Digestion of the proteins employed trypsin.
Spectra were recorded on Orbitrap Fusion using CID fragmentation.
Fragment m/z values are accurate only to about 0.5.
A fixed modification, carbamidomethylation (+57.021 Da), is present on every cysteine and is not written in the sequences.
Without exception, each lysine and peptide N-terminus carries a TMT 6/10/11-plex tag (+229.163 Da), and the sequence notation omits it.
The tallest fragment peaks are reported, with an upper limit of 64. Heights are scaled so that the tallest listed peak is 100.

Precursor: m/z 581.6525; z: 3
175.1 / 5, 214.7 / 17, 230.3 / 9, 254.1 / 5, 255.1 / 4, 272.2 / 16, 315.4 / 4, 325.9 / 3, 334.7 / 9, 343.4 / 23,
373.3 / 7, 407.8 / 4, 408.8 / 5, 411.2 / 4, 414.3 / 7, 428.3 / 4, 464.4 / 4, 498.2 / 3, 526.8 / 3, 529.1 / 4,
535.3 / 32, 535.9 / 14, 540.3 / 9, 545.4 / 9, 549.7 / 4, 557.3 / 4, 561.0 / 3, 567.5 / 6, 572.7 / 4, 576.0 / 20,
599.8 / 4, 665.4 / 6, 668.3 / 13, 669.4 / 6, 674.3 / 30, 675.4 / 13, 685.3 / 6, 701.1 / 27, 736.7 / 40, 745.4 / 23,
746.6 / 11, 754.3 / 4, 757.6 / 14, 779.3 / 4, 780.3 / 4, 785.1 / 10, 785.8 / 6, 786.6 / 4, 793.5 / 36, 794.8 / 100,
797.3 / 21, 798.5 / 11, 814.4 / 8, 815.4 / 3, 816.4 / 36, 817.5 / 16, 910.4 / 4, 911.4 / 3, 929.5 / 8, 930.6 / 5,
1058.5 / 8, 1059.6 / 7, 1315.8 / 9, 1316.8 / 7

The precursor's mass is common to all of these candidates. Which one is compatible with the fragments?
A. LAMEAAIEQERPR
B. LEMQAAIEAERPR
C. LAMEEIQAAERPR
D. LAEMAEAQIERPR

Answer: A
b and y ions matched in the spectrum: 24 for A, 11 for B, 16 for C and 16 for D.

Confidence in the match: almost certain
Peak identities:
175.1: y1
272.2: y2
428.3: y3
214.7: y3(2+)
557.3: y4
685.3: y5
814.4: y6
407.8: y6(2+)
464.4: y7(2+)
535.3: y9(2+)
599.8: y10(2+)
665.4: y11(2+)
701.1: y12(2+)
414.3: b2
545.4: b3
674.3: b4
745.4: b5
816.4: b6
408.8: b6(2+)
929.5: b7
1058.5: b8
1315.8: b10
736.7: b11(2+)
785.1: b12(2+)
254.1: y2-H2O
411.2: y3-NH3
540.3: y4-NH3
668.3: y5-NH3
343.4: y5(2+) or b1
576.0: precursor-H2O(3+)
669.4: y5-NH3 13C
675.4: b4 13C
746.6: b5 13C
815.4: y6 13C
817.5: b6 13C
930.6: b7 13C
1316.8: b10 13C